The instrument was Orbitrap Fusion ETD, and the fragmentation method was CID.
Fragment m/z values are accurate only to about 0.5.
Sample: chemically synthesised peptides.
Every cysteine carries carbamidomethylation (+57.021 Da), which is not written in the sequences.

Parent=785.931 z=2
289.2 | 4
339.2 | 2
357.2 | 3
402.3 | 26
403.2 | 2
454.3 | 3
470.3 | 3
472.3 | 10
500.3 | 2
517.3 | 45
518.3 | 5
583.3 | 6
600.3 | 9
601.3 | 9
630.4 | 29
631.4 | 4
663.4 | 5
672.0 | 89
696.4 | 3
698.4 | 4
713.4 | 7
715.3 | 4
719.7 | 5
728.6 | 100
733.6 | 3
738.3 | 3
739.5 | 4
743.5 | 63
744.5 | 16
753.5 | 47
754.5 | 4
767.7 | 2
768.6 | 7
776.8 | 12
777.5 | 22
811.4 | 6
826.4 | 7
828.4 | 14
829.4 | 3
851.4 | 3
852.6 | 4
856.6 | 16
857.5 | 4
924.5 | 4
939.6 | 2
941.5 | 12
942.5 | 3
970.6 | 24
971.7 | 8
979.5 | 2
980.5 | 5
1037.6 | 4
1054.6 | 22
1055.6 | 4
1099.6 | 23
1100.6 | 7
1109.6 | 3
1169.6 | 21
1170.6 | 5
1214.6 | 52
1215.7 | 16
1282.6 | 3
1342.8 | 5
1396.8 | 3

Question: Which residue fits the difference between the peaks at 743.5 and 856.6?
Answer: Observed difference: 113.1. Matching residue: leucine or isoleucine (L/I). Residue mass: 113.1.

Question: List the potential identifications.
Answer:
1. DIKDENILIDLNR | 0.99

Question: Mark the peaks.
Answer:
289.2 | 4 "y2"
339.2 | 2 "b3-H2O"
357.2 | 3 "b3"
402.3 | 26 "y3"
403.2 | 2 "y3 iso1"
454.3 | 3 "b4-H2O"
470.3 | 3 "?"
472.3 | 10 "b4"
500.3 | 2 "y4-NH3"
517.3 | 45 "y4"
518.3 | 5 "y4 iso1"
583.3 | 6 "b5-H2O"
600.3 | 9 "?"
601.3 | 9 "b5"
630.4 | 29 "y5"
631.4 | 4 "y5 iso1"
663.4 | 5 "?"
672.0 | 89 "y11++"
696.4 | 3 "?"
698.4 | 4 "b6-NH3"
713.4 | 7 "?"
715.3 | 4 "b6"
719.7 | 5 "?"
728.6 | 100 "y12++"
733.6 | 3 "?"
738.3 | 3 "?"
739.5 | 4 "?"
743.5 | 63 "y6"
744.5 | 16 "y6 iso1"
753.5 | 47 "?"
754.5 | 4 "?"
767.7 | 2 "?"
768.6 | 7 "?"
776.8 | 12 "precursor-H2O++"
777.5 | 22 "?"
811.4 | 6 "b7-NH3"
826.4 | 7 "?"
828.4 | 14 "b7"
829.4 | 3 "b7 iso1"
851.4 | 3 "?"
852.6 | 4 "?"
856.6 | 16 "y7"
857.5 | 4 "y7 iso1"
924.5 | 4 "b8-NH3"
939.6 | 2 "?"
941.5 | 12 "b8"
942.5 | 3 "b8 iso1"
970.6 | 24 "y8"
971.7 | 8 "y8 iso1"
979.5 | 2 "?"
980.5 | 5 "?"
1037.6 | 4 "b9-NH3"
1054.6 | 22 "b9"
1055.6 | 4 "b9 iso1"
1099.6 | 23 "y9"
1100.6 | 7 "y9 iso1"
1109.6 | 3 "?"
1169.6 | 21 "b10"
1170.6 | 5 "b10 iso1"
1214.6 | 52 "y10"
1215.7 | 16 "y10 iso1"
1282.6 | 3 "b11"
1342.8 | 5 "y11"
1396.8 | 3 "b12"

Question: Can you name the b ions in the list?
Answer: b3, b4, b5, b6, b7, b8, b9, b10, b11 and b12.

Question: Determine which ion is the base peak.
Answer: The m/z 728.6 peak is y12++, meaning the last 12 residues (IKDENILIDLNR), charge 2+.